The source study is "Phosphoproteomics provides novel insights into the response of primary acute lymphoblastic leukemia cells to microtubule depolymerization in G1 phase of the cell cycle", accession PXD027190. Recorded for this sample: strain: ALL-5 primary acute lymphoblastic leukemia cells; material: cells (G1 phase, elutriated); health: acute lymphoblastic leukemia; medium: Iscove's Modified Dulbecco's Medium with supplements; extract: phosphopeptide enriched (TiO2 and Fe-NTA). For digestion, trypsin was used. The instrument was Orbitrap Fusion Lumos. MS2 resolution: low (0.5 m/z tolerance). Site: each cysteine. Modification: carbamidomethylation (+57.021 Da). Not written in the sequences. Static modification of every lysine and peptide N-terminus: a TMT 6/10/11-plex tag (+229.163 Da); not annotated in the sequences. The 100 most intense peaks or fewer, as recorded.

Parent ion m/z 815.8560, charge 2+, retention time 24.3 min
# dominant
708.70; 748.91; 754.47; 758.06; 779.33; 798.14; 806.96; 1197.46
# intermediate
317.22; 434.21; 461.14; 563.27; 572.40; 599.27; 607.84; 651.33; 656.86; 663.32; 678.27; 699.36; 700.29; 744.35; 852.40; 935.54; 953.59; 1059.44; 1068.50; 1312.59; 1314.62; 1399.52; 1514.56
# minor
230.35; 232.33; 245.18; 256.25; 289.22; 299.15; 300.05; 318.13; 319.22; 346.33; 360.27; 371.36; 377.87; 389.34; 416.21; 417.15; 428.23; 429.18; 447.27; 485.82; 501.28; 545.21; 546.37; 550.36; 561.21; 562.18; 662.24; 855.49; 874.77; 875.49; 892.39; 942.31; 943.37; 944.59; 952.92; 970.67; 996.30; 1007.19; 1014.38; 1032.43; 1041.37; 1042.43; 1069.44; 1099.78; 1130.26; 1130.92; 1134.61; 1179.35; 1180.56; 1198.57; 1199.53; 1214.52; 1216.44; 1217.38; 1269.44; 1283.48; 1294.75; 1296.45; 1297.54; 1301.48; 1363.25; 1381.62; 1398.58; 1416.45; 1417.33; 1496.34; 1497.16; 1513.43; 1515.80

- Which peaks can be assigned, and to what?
  232.33 (y2 +NV); 319.22 (y3 +S); 434.21 (y4 +D); 563.27 (y5 +E); 678.27 (y6 +D); 779.33 (y7 +T); 892.39 (y8 +I); 1059.44 (y9 +S(+79.97)); 1314.62 (y12 +PSA); 317.22 (b1 +S); 501.28 (b3 +PS); 572.40 (b4 +A); 852.40 (b6 +S(+79.97)I); 953.59 (b7 +T); 1068.50 (b8 +D); 1197.46 (b9 +E); 1312.59 (b10 +D); 1399.52 (b11 +S); 416.21 (y4-H2O); 545.21 (y5-H2O); 1042.43 (y9-NH3); 1032.43 (y10-H3PO4); 1216.44 (y12-H3PO4); 1296.45 (y12-H2O); 1297.54 (y12-NH3); 754.47 (b6-H3PO4); 855.49 (b7-H3PO4); 935.54 (b7-H2O); 970.67 (b8-H3PO4); 1214.52 (b10-H3PO4); 1301.48 (b11-H3PO4); 1381.62 (b11-H2O); 289.22 (a1); 806.96 (precursor-H2O++); 1069.44 (b8 isotope); 1198.57 (b9 isotope); 1217.38 (y12-H3PO4 isotope)

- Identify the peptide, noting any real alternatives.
  SPSAS(+79.97)ITDEDSNV [firm, 99%]

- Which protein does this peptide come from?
  Liprin-beta-1 (PPFIBP1, Q86W92), residues 999 to 1011.